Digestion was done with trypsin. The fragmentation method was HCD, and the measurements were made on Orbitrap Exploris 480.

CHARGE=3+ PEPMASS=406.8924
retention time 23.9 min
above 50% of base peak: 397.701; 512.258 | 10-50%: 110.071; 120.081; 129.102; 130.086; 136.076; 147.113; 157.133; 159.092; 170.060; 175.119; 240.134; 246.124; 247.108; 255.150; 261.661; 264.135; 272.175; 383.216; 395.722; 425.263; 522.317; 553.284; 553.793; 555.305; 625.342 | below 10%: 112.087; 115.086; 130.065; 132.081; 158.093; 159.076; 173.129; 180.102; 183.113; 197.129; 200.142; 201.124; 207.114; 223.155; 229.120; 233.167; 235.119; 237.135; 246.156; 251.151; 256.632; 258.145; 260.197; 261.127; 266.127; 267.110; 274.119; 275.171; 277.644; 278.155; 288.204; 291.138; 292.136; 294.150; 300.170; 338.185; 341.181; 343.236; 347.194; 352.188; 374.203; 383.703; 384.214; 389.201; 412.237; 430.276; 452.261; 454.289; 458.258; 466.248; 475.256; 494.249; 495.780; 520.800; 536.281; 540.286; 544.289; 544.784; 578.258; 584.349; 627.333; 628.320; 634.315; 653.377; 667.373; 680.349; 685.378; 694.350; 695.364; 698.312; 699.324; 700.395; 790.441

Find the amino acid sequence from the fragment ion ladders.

The neutral mass of the precursor (m/z 406.8924, 3+) is 1217.655 Da.

For the y series, read from the C-terminus and start from water plus a proton (19.018):
y1 147.113: +128.095 = K
y2 275.171: +128.058 = Q
y3 412.237: +137.066 = H
y4 540.286: +128.049 = Q
y5 653.377: +113.091 = L/I
y6 790.441: +137.064 = H
Between the last y ion and the whole peptide (MH+): 428.22 = residues not identified by this step

Sequence with mass gaps: {428.22}HLQHQK. Each L may be isoleucine.

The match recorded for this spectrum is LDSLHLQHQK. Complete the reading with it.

428.22: LDSL, 428.227 by calculation
The whole peptide comes to 1217.652 Da, against 1217.655 measured.

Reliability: high, 99%
Fragment assignments:
  147.113 y1
  275.171 y2
  412.237 y3
  540.286 y4
  653.377 y5
  790.441 y6
  395.722 y6²⁺
  452.261 y7²⁺
  495.780 y8²⁺
  553.284 y9²⁺
  229.120 b2
  129.102 y1-H2O
  130.086 y1-NH3
  258.145 y2-NH3
  544.289 y9-H2O²⁺
  544.784 y9-NH3²⁺
  201.124 a2
  110.071 imm H